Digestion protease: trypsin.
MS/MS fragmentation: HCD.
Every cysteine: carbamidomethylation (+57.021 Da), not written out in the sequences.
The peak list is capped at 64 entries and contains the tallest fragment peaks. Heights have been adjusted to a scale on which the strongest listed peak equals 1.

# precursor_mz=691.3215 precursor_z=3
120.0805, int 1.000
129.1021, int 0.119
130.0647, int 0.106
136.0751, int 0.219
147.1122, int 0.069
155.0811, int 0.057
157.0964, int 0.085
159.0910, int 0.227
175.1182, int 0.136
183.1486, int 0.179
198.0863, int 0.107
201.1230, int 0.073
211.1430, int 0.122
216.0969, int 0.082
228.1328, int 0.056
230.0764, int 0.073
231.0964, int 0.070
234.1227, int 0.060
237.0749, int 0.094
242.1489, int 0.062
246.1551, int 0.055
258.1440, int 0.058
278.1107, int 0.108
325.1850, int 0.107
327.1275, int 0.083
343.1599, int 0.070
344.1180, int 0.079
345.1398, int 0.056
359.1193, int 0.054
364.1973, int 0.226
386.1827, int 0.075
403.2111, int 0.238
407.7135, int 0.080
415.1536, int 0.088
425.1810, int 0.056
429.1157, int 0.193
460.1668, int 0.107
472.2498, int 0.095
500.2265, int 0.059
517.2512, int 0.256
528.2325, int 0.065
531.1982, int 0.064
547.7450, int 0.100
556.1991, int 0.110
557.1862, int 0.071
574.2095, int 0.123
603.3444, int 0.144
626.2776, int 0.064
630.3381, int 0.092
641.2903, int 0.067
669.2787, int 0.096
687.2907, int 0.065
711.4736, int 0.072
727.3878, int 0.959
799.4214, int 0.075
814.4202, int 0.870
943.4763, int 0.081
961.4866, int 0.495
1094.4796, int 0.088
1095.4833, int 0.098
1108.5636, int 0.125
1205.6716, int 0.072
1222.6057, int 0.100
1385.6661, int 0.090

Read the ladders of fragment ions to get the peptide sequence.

Precursor at m/z 691.3215 and 3+, hence neutral mass 2070.943 Da.

y ions in order from the C-terminus, measured from water plus a proton (19.018):
y1 175.1182: +156.1004 = R
y3 403.2111: +228.0929 = maybe D + L/I, or E + V, or M + P, or N + N; order not shown
y4 517.2512: +114.0401 = N
y5 630.3381: +113.0869 = L/I
y6 727.3878: +97.0497 = P
y7 814.4202: +87.0324 = S
y8 961.4866: +147.0664 = F
y9 1108.5636: +147.0770 = F
y10 1222.6057: +114.0421 = N
y11 1385.6661: +163.0604 = Y
What is left from the last y ion to MH+: 686.28 = residues not identified by this step

b ladder, starting at 1.007 for a proton, read from the N-terminus:
b2 216.0969: +215.0896 = maybe N + T, or Q + S; order not shown
b3 345.1398: +129.0429 = E
b5 574.2095: +229.0697 = maybe D + N; order not shown
b6 687.2907: +113.0812 = L/I

That gives <215.0896>E<229.0697>LYNFFSPLN<228.0929>R; these steps do not settle the rest. L stands for leucine or isoleucine, which have the same mass.

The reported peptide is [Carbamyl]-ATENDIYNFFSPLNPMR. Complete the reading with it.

215.0896 = [Carbamyl]-AT (calculated 215.091)
229.0697 = ND (calculated 229.070)
228.0929 = PM (calculated 228.093)
Calculated mass 2070.947 Da; observed 2070.943 Da.

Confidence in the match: high, 99%
Assigned peaks:
- y1, 175.1182
- y3, 403.2111
- y4, 517.2512
- y5, 630.3381
- y6, 727.3878
- y6²⁺, 364.1973
- y7, 814.4202
- y7²⁺, 407.7135
- y8, 961.4866
- y9, 1108.5636
- y10, 1222.6057
- y11, 1385.6661
- b2, 216.0969
- b3, 345.1398
- b5, 574.2095
- b6, 687.2907
- y3-NH3, 386.1827
- y4-NH3, 500.2265
- y8-H2O, 943.4763
- b2-H2O, 198.0863
- b3-H2O, 327.1275
- b5-H2O, 556.1991
- b5-NH3, 557.1862
- b6-H2O, 669.2787
- internal PL-CO, 183.1486
- internal PL, 211.1430
- internal LN, 228.1328
- internal ND, 230.0764
- internal TE, 231.0964
- internal YN, 278.1107
- internal PLN, 325.1850
- internal NDI, 343.1599
- internal END, 359.1193
- internal YNF, 425.1810
- internal TEND, 460.1668
- immonium F, 120.0805
- immonium Y, 136.0751